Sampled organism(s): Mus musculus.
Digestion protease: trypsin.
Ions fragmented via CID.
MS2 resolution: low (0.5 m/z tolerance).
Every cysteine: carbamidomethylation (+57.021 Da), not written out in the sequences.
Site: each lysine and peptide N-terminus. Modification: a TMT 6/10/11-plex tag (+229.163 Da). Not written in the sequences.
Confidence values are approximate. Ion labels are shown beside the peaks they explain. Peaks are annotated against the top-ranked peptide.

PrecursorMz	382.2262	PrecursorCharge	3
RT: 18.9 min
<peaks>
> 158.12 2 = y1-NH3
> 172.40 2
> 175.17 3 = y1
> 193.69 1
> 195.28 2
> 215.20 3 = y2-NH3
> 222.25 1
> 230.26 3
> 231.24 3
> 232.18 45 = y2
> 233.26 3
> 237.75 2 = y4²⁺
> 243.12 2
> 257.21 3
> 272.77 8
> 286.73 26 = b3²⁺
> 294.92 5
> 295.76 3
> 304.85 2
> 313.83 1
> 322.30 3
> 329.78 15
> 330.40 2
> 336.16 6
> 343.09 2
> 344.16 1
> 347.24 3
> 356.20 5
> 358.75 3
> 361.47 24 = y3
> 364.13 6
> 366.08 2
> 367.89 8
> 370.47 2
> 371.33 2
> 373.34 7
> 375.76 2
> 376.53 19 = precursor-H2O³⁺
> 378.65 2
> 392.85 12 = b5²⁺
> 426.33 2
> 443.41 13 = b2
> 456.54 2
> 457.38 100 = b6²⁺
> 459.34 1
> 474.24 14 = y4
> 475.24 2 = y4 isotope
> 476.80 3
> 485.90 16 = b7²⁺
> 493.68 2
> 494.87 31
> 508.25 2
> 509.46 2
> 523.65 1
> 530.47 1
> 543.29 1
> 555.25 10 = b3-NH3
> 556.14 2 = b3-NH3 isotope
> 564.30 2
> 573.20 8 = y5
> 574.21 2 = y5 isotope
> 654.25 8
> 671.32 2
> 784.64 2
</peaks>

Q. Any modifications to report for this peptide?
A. No.

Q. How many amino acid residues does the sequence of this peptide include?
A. Residues: 8.

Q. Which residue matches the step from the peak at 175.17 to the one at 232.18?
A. The gap is 57.01, which matches glycine (G), residue mass 57.02.

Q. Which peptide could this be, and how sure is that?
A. RGEVLEGR, very high

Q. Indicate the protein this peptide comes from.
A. 2-oxoglutarate and iron-dependent oxygenase domain-containing protein 3 (Ogfod3, Q9D136), residues 73 to 80.

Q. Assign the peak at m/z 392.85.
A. That's b5²⁺ at m/z 392.85, in other words the first 5 residues (RGEVL), charge 2+.

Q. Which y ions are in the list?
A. y1, y2, y3, y4 and y5.

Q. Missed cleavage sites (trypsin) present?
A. Missed cleavages: 1; C-terminal to R1.